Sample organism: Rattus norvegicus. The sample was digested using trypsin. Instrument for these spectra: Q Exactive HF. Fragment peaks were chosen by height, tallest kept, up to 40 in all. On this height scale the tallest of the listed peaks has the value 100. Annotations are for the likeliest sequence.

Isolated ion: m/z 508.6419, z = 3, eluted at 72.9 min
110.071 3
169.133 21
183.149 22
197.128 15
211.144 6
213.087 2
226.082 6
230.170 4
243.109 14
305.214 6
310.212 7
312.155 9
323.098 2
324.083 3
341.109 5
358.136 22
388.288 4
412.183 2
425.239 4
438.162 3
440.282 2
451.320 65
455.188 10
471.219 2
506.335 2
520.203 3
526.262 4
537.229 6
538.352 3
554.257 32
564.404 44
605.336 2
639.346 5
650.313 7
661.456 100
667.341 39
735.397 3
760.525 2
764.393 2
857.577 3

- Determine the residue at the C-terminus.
  K (lysine).

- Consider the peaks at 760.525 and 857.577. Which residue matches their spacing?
  The step is 97.052; proline (P) has residue mass 97.053 and matches it.

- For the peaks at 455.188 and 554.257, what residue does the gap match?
  gap=99.069; residue=valine (V); residue mass=99.068

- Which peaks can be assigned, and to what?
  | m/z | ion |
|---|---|
| 451.32 | y1 +K(tmtpro) |
| 564.40 | y2 +L |
| 661.46 | y3 +P |
| 760.53 | y4 +V |
| 857.58 | y5 +P |
| 243.11 | b2 +NQ |
| 358.14 | b3 +D |
| 455.19 | b4 +P |
| 554.26 | b5 +V |
| 667.34 | b6 +I |
| 764.39 | b7 +P |
| 226.08 | b2-NH3 |
| 341.11 | b3-NH3 |
| 438.16 | b4-NH3 |
| 537.23 | b5-NH3 |
| 650.31 | b6-NH3 |
| 526.26 | a5 |
| 639.35 | a6 |
| 169.13 | int(PV-CO) |
| 183.15 | int(IP-CO) |
| 197.13 | int(PV) |
| 211.14 | int(IP) |
| 213.09 | int(DP) |
| 310.21 | int(PVI) |
| 312.16 | int(DPV) |
| 425.24 | int(DPVI) |
| 506.34 | int(PVIPV) |
| 305.21 | intact tag |

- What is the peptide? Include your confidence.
  NQDPVIPVPLK(tmtpro) [very strong, 99%]